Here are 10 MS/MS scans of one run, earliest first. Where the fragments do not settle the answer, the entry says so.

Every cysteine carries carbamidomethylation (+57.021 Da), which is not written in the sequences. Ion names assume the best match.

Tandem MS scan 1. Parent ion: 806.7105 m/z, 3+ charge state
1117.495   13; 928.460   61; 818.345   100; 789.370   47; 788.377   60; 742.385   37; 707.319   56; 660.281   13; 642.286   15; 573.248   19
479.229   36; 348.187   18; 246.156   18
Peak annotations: 246.156 -> y2 +AR, 818.345 -> y7, 1117.495 -> y10 +NGK, 928.460 -> b8, 642.286 -> b11-NH3(2+)
Candidate sequences:
* IRLCNSPSPQM(ox)NGKPCEGEAR isolated at M+1 - low

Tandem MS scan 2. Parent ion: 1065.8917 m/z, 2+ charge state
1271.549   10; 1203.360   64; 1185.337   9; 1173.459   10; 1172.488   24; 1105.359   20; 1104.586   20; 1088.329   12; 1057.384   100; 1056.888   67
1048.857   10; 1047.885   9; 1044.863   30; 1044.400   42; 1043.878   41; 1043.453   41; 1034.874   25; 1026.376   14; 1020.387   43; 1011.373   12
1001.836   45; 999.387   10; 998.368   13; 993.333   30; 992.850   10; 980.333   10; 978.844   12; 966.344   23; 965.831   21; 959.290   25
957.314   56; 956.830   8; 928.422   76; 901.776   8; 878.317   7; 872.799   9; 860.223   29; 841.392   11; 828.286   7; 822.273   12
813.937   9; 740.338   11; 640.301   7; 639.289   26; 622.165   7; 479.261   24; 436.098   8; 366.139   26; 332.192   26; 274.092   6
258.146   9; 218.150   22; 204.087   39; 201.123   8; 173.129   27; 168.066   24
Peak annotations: 218.150 -> y2 +AK, 332.192 -> y3 +N, 479.261 -> y4 +F, 639.289 -> y5 +C, 740.338 -> y6 +T, 841.392 -> y7 +T, 928.422 -> y8 +S, 1043.453 -> y9 +D, 1172.488 -> y10 +E, 1271.549 -> y11 +V, 965.831 -> y16(2+), 201.123 -> b2 +SL, 258.146 -> b3 +G, 860.223 -> b7, 959.290 -> b8 +V, 1088.329 -> b9 +E, 1203.360 -> b10 +D, 956.830 -> y16-H2O(2+), 957.314 -> y16-NH3(2+), 1185.337 -> b10-H2O, 173.129 -> a2, 1056.888 -> precursor-H2O(2+), 1057.384 -> precursor-NH3(2+), 436.098 -> internal CCD
Candidate sequences:
* SLGECCDVEDSTTCFNAK plus a calcium ion in place of two protons (+37.947 Da), site not determined - high

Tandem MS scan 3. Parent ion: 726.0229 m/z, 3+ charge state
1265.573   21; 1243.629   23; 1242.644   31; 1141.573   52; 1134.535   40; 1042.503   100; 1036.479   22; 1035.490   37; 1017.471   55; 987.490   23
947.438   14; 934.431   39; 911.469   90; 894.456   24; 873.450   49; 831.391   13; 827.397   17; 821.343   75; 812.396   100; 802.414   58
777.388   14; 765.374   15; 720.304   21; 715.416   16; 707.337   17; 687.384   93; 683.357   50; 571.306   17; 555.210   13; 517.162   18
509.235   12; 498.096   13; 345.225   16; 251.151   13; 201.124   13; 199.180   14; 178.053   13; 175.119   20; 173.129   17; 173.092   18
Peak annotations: 175.119 -> y1 +R, 345.225 -> y3 +GL, 683.357 -> y6 +NSH, 812.396 -> y7 +E, 911.469 -> y8 +V, 1042.503 -> y9 +M, 1141.573 -> y10 +V, 1242.644 -> y11 +T, 720.304 -> b6, 821.343 -> b7 +T, 934.431 -> b8 +I, 1035.490 -> b9 +T, 1134.535 -> b10 +V, 1265.573 -> b11 +M, 894.456 -> y8-NH3, 777.388 -> y14-H2O(2+), 1017.471 -> b9-H2O, 509.235 -> b9-H2O(2+), 173.129 -> internal TV-CO, 201.124 -> internal TV
Candidate sequences:
* M(ox)RP(ox)STDTITVMVENSHGLR - moderate

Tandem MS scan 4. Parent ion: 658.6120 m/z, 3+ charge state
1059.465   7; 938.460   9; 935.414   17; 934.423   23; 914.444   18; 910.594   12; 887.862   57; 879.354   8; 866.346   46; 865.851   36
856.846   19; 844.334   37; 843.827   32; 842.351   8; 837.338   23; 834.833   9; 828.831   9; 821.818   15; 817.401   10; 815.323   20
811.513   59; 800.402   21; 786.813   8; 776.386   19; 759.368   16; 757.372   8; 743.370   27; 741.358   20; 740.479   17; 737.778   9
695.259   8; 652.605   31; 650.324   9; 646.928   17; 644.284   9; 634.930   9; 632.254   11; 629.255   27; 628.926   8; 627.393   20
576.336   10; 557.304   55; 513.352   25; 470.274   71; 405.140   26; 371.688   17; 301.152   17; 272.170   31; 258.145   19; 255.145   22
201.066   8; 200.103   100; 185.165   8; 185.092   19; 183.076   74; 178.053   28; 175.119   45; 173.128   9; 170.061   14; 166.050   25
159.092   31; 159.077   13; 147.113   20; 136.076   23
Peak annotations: 175.119 -> y1 +R, 272.170 -> y2 +P, 470.274 -> y4 +PT, 557.304 -> y5 +S, 743.370 -> y6 +W, 800.402 -> y7 +G, 914.444 -> y8 +N, 786.813 -> y13(2+), 837.338 -> y14(2+) +T, 887.862 -> y15(2+) +T, 634.930 -> y16(3+) +Q, 200.103 -> b2 +AQ, 301.152 -> b3 +T, 255.145 -> y2-NH3, 828.831 -> y14-NH3(2+), 879.354 -> y15-NH3(2+), 183.076 -> b2-NH3, 652.605 -> precursor-H2O(3+), 185.092 -> internal SP, 159.092 -> imm. W
Candidate sequences:
* AQTTVTCMENGWSPTPR + a potassium ion in place of a proton (+37.956 Da) (site open) - high

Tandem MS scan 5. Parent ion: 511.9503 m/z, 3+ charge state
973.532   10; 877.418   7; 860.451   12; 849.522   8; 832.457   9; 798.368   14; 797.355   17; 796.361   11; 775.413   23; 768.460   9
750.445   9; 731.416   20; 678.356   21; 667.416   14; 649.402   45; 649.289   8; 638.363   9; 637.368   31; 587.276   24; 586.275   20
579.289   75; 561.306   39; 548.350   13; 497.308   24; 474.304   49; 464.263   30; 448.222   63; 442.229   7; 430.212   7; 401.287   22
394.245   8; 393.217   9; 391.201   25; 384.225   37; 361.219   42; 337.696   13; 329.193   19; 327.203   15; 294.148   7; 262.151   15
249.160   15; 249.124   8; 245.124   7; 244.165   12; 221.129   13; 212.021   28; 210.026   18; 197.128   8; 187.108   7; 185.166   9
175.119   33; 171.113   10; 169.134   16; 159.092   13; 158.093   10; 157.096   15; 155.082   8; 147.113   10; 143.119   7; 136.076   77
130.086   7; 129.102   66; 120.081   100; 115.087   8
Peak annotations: 147.113 -> y1 +K, 294.148 -> y2 +M(ox), 391.201 -> y3 +P, 448.222 -> y4 +G, 561.306 -> y5 +I, 337.696 -> y6(2+) +L, 731.416 -> y7 +G, 832.457 -> y8 +T, 327.203 -> b3 +PTK, 442.229 -> b4 +D, 860.451 -> b8, 973.532 -> b9 +L, 129.102 -> y1-H2O, 130.086 -> y1-NH3, 384.225 -> y4-CH4SO, 430.212 -> y4-H2O, 497.308 -> y5-CH4SO, 667.416 -> y7-CH4SO, 768.460 -> y8-CH4SO, 393.217 -> b7-H2O(2+), 171.113 -> a2, 120.081 -> imm. F
Candidate sequences:
* PTKDIFTGLIGPM(ox)K - very high
Share of listed intensity explained: 38%
Cleavages seen: 10 of 13
Specificity: one end was not made by the enzyme

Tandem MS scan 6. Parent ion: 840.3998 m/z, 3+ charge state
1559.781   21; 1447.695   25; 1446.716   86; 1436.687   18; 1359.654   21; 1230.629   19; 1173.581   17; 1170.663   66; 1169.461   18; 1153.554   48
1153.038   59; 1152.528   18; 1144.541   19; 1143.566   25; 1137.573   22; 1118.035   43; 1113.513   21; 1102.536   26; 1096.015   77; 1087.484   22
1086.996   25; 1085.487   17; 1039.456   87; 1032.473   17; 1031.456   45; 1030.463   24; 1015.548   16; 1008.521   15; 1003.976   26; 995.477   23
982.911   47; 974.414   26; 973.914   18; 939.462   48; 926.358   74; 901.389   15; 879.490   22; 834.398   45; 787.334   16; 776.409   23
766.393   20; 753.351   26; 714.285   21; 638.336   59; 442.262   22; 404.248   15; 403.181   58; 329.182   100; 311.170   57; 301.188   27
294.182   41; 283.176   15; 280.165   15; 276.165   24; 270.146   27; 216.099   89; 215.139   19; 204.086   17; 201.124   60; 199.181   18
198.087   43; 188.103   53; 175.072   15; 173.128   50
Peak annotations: 294.182 -> y2 +FK, 638.336 -> y5 +CLA, 753.351 -> y6 +D, 787.334 -> y13(2+), 901.389 -> y15(2+) +LD, 982.911 -> y16(2+) +Y, 1039.456 -> y17(2+) +I, 1096.015 -> y18(2+) +I, 1152.528 -> y19(2+) +L, 216.099 -> b2 +NT, 329.182 -> b3 +L, 442.262 -> b4 +I, 1113.513 -> b19(2+), 714.285 -> y12-H2O(2+), 973.914 -> y16-H2O(2+), 974.414 -> y16-NH3(2+), 1030.463 -> y17-H2O(2+), 1086.996 -> y18-H2O(2+), 1087.484 -> y18-NH3(2+), 1143.566 -> y19-H2O(2+), 198.087 -> b2-H2O, 311.170 -> b3-H2O, 188.103 -> a2, 301.188 -> a3, 834.398 -> precursor-H2O(3+), 215.139 -> internal TL
Candidate sequences:
* NTLIIYLDKVSHSEDDCLAFK with a calcium ion in place of two protons (+37.947 Da); the site is not settled - low

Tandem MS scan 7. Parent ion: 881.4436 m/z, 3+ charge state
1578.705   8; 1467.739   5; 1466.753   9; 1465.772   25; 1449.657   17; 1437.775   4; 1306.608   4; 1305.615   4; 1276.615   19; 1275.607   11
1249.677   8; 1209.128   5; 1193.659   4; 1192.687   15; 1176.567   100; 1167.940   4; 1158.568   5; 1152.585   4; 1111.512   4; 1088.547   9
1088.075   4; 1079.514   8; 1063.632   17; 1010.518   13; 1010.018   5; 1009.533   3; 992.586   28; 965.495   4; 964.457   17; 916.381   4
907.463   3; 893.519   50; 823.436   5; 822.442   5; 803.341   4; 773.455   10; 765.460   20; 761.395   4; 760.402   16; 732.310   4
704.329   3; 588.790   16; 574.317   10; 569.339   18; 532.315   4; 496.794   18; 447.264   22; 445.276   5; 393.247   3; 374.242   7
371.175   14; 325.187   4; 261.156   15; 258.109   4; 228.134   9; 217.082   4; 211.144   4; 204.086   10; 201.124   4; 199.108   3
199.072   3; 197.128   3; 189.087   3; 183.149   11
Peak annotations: 261.156 -> y3 +GGK, 374.242 -> y4 +L, 445.276 -> y5 +A, 574.317 -> y6 +E, 760.402 -> y7 +W, 907.463 -> y8 +F, 1079.514 -> y10 +DG, 1176.567 -> y11 +P, 588.790 -> y11(2+), 1305.615 -> y12 +E, 1449.657 -> y14 +GS, 1578.705 -> y15 +E, 569.339 -> b5, 765.460 -> b7 +PV, 893.519 -> b8 +Q, 447.264 -> b8(2+), 992.586 -> b9 +V, 496.794 -> b9(2+), 1063.632 -> b10 +A, 532.315 -> b10(2+), 1192.687 -> b11 +E, 1249.677 -> b12 +G, 1465.772 -> b14 +SE, 1158.568 -> y11-H2O, 325.187 -> b6-NH3(2+), 1437.775 -> a14, 189.087 -> internal SE-CO, 197.128 -> internal PV, 199.072 -> internal SE-H2O, 217.082 -> internal SE, 228.134 -> internal VQ, 258.109 -> internal AEG, 1306.608 -> y12 iso1
Candidate sequences:
* VLRAQ(deam)PVQVAEGSEPDGFWEALGGK isolated at M+1 - high
Share of listed intensity explained: 70%
Cleavages seen: 16 of 24

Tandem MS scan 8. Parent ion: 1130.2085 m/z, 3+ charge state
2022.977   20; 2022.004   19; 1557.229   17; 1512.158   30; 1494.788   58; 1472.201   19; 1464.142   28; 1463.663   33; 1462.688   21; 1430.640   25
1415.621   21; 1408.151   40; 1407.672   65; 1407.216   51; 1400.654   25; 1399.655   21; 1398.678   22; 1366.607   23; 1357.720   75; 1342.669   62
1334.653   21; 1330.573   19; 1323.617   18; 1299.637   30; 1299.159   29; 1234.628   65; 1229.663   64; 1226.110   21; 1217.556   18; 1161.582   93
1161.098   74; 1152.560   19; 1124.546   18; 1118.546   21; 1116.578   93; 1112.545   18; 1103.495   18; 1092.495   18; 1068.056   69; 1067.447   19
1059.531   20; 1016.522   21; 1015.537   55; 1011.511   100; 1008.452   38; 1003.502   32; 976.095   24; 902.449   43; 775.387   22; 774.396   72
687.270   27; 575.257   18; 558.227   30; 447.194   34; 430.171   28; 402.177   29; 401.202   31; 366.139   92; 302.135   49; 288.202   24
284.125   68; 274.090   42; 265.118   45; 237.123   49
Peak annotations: 288.202 -> y2 +LR, 774.396 -> y6, 902.449 -> y7 +Q, 1015.537 -> y8 +L, 1116.578 -> y9 +T, 1229.663 -> y10 +L, 1357.720 -> y11 +Q, 1494.788 -> y12 +H, 2022.004 -> y17, 1011.511 -> y17(2+), 1068.056 -> y18(2+) +L, 1161.098 -> y19(2+) +W, 1234.628 -> y20(2+) +F, 1299.159 -> y21(2+) +E, 1342.669 -> y22(2+) +S, 447.194 -> b5, 575.257 -> b6 +Q, 1067.447 -> b10, 1366.607 -> b12 +WL, 1059.531 -> y18-NH3(2+), 1226.110 -> y20-NH3(2+), 1398.678 -> y23-NH3(2+), 1462.688 -> y24-NH3(2+), 430.171 -> b5-NH3, 558.227 -> b6-NH3, 687.270 -> b7-NH3
Candidate sequences:
* AGFGNQESEFWLGNENLHQLTLQGNWELR isolated at M+1 - high
Share of listed intensity explained: 48%
Cleavages seen: 16 of 28

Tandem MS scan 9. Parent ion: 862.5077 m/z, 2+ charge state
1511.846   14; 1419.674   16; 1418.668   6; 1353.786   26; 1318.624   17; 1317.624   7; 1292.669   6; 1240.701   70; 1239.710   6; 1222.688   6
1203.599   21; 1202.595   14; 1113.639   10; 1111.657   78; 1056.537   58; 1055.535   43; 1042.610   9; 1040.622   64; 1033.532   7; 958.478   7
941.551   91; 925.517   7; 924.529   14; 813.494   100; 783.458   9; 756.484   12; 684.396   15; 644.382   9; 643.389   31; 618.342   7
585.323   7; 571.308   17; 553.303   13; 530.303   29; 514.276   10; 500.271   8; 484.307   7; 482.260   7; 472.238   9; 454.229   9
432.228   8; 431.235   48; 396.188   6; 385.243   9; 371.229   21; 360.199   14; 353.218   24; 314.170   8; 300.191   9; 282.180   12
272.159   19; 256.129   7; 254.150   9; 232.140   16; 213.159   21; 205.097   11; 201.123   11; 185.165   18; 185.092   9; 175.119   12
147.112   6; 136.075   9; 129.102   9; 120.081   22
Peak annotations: 175.119 -> y1 +R, 232.140 -> y2 +G, 360.199 -> y3 +Q, 431.235 -> y4 +A, 530.303 -> y5 +V, 643.389 -> y6 +L, 813.494 -> y8 +GL, 941.551 -> y9 +Q, 1040.622 -> y10 +V, 1111.657 -> y11 +A, 1240.701 -> y12 +Q(deam), 1353.786 -> y13 +L, 1511.846 -> y15 +SA, 213.159 -> b2 +VL, 300.191 -> b3 +S, 371.229 -> b4 +A, 684.396 -> b7 +LQ(deam)A, 783.458 -> b8 +V, 924.529 -> y9-NH3, 282.180 -> b3-H2O, 353.218 -> b4-H2O, 185.165 -> a2, 201.123 -> internal LS, 254.150 -> internal LSA-H2O, 272.159 -> internal LSA, 314.170 -> internal ALQ(deam), 385.243 -> internal LSAL
Candidate sequences:
* VLSALQ(deam)AVQGLLVAQGR - very high
Share of listed intensity explained: 64%
Cleavages seen: 14 of 16

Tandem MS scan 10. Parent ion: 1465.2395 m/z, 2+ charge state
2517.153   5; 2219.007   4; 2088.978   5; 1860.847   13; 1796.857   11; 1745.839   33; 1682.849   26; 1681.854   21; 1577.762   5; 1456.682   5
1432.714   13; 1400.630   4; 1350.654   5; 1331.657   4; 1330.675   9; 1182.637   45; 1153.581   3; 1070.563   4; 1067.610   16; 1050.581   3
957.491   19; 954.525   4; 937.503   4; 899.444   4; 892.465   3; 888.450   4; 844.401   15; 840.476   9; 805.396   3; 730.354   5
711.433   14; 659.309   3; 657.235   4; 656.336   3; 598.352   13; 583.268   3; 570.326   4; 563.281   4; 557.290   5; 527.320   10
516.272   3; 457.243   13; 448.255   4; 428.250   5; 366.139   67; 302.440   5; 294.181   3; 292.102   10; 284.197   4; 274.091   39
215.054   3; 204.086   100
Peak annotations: 294.181 -> y2 +FK, 457.243 -> y3 +Y, 570.326 -> y4 +I, 730.354 -> y5 +C, 844.401 -> y6 +N, 957.491 -> y7 +L, 1070.563 -> y8 +I, 1577.762 -> y12, 1745.839 -> y14 +PA, 1860.847 -> y15 +D, 284.197 -> b3 +GLI, 527.320 -> b5 +KD, 598.352 -> b6 +A, 711.433 -> b7 +L, 840.476 -> b8 +E, 954.525 -> b9 +N, 1067.610 -> b10 +I, 1182.637 -> b11 +D, 1796.857 -> y15-CH4SO, 937.503 -> b9-NH3, 1050.581 -> b10-NH3, 428.250 -> internal IKDA
Candidate sequences:
* GLIKDALENIDPATQM(ox)MILNCIYFK isolated at M+2 - low
* GLIKDALENIDPATQMM(ox)ILNCIYFK isolated at M+2 - very low
The fragments leave the site open.

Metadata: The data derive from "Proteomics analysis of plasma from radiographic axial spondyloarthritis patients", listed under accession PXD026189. Organism of origin: Homo sapiens. Plasma depleted of six abundant proteins (Hu6 affinity cartridge), short SDS-PAGE migration, single band excised, trypsin digestion, label-free LC-MS/MS on Q Exactive HF. Proteins were cut into peptides with trypsin. The peptides were measured on Q Exactive HF.